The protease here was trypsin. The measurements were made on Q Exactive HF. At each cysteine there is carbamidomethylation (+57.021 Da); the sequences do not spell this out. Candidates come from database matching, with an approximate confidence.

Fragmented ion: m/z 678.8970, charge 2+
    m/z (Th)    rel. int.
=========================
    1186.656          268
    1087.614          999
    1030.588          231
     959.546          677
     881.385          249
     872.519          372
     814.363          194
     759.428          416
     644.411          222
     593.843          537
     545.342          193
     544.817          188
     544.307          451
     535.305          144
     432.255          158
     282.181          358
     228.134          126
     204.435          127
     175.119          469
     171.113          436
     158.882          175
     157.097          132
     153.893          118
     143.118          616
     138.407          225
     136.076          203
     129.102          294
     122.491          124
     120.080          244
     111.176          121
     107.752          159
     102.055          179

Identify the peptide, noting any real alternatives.
GIVGASLDVIKER - very strong, 99%

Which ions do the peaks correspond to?
1087.614 = y10, 959.546 = y8, 143.118 = a2, 593.843 = y11^2+, 175.119 = y1, 544.307 = y10^2+, 171.113 = b2, 759.428 = y6, 872.519 = y7, 129.102 = int VG-CO, 1030.588 = y9, 644.411 = y5, 545.342 = y4, 102.055 = E immonium, 432.255 = y3, 535.305 = y10-H2O^2+, 157.097 = int VG, 228.134 = int VGA

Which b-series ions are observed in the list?
b2.

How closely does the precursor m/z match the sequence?
Calculation gives m/z 678.8959, hence an error of +1.6 ppm.

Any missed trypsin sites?
After K11; 1 in total.